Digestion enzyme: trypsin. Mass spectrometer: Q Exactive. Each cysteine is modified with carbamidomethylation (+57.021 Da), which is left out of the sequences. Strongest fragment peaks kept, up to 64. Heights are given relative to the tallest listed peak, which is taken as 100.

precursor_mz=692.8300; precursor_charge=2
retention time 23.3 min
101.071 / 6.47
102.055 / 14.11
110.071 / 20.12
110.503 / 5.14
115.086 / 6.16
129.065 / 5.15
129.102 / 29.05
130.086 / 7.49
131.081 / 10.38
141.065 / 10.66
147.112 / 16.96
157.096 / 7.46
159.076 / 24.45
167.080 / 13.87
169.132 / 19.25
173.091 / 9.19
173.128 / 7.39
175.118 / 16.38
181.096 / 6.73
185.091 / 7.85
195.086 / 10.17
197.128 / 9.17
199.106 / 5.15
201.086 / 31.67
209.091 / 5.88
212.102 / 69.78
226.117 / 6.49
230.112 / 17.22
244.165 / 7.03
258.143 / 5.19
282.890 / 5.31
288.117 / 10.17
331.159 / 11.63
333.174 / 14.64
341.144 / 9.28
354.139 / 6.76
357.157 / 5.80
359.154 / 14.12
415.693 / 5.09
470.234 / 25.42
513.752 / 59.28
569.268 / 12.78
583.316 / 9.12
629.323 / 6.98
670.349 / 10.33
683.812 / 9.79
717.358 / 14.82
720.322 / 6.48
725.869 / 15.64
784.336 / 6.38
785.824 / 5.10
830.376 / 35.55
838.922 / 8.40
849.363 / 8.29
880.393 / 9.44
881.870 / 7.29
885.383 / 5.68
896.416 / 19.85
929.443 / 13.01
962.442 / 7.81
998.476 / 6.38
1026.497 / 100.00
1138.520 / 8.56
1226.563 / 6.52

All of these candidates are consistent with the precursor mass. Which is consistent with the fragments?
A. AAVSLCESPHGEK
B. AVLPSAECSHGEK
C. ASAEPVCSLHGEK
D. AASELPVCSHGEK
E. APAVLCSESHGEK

The peptide is ASAEPVCSLHGEK (C).

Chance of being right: 99%
Fragment annotation: 102.055: immonium E | 110.071: immonium H | 129.102: y1-18 | 130.086: y1-17 | 131.081: a2 | 141.065: b2-18 | 147.112: y1 | 159.076: b2 | 169.132: internal PV-28 | 173.091: internal AE-28 | 195.086: internal HG | 197.128: internal PV | 201.086: internal AE | 212.102: b3-18 | 230.112: b3 | 258.143: y2-18 | 288.117: internal SAE | 331.159: a4 | 333.174: y3 | 341.144: b4-18 | 357.157: internal PVC | 359.154: b4 | 415.693: y7(2+) | 470.234: y4 | 513.752: y9(2+) | 569.268: y10-18(2+) | 583.316: y5 | 670.349: y6 | 830.376: y7 | 929.443: y8 | 1026.497: y9 | 1138.520: y10-17